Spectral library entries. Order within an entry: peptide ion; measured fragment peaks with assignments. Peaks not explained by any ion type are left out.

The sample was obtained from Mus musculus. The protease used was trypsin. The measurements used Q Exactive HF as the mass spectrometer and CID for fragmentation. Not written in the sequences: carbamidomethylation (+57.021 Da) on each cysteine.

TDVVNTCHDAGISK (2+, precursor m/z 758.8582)
217.084; 1 (b(2)) | 234.141; 2 (y(2)) | 288.154; 1 (a(3)) | 316.149; 8 (b(3)) | 387.223; 2 (y(4)-NH3) |
404.249; 2 (y(4)) | 415.217; 3 (b(4)) | 475.287; 6 (y(5)) | 514.171; 1 (internal-TCHD) | 529.261; 3 (b(5)) |
590.316; 2 (y(6)) | 592.275; 3 (y(11)-H2O++) | 601.284; 5 (y(11)++) | 641.817; 1 (y(12)-H2O++) | 708.341; 3 (y(13)++) |
727.373; 6 (y(7)) | 887.407; 5 (y(8)) | 927.397; 2 (b(8)) | 988.451; 9 (y(9)) | 1042.423; 4 (b(9)) |
1084.478; 3 (y(10)-H2O) | 1096.445; 1 (b(10)-NH3) | 1102.495; 19 (y(10)) | 1113.467; 2 (b(10)) | 1170.496; 3 (b(11)) |
1183.542; 1 (y(11)-H2O) | 1201.568; 5 (y(11)) | 1283.576; 3 (b(12)) | 1300.634; 11 (y(12)) | 1516.707; 100 (precursor)
Confidence: 99%